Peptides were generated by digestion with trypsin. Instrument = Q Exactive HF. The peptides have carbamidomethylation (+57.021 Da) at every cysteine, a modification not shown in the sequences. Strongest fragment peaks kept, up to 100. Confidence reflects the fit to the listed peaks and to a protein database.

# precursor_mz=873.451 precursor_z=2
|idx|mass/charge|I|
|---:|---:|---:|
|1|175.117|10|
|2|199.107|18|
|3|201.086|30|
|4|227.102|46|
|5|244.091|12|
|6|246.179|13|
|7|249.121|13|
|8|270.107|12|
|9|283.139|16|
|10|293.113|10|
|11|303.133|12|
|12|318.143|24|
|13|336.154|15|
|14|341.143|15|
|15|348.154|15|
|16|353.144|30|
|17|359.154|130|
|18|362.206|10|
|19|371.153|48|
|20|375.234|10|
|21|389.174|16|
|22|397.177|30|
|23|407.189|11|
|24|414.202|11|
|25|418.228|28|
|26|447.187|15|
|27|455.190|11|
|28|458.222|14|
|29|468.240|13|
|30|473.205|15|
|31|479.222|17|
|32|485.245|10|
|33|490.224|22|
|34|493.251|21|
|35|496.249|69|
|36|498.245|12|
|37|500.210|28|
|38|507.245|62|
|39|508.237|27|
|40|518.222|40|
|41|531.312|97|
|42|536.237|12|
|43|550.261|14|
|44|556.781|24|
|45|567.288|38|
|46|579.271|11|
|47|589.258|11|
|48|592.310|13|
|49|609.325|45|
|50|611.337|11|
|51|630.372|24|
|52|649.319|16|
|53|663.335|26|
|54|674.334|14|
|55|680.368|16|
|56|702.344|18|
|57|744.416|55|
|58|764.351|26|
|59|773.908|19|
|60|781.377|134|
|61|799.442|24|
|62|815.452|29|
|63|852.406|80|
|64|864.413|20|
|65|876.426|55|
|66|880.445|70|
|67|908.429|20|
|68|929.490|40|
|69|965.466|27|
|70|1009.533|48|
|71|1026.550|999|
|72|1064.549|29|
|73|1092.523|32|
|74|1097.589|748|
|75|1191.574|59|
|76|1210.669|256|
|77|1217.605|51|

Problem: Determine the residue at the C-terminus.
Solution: It is lysine (K).

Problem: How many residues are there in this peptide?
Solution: 17 residues long.

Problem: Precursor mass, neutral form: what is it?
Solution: First m/z − 1.00728, then × 2: 1744.887 Da.

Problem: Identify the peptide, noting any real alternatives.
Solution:
1. AESTFIAPNANVLGDVK, 0.99

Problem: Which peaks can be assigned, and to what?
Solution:
- 201.086: b2
- 246.179: y2
- 249.121: int. TF
- 270.107: b3-H2O
- 283.139: int. APN
- 318.143: int. STF-H2O
- 336.154: int. STF
- 362.206: int. TFI
- 371.153: b4-H2O
- 389.174: b4
- 397.177: int. PNAN
- 418.228: y4
- 496.249: int. PNANV
- 508.237: a5
- 518.222: b5-H2O
- 531.312: y5
- 536.237: b5
- 630.372: y6
- 649.319: b6
- 702.344: b7-H2O
- 744.416: y7
- 815.452: y8
- 929.490: y9
- 1009.533: y10-NH3
- 1026.550: y10
- 1097.589: y11
- 1210.669: y12

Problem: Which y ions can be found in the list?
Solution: y2, y4, y5, y6, y7, y8, y9, y10, y11 and y12.

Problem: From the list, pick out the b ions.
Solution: b2, b4, b5 and b6.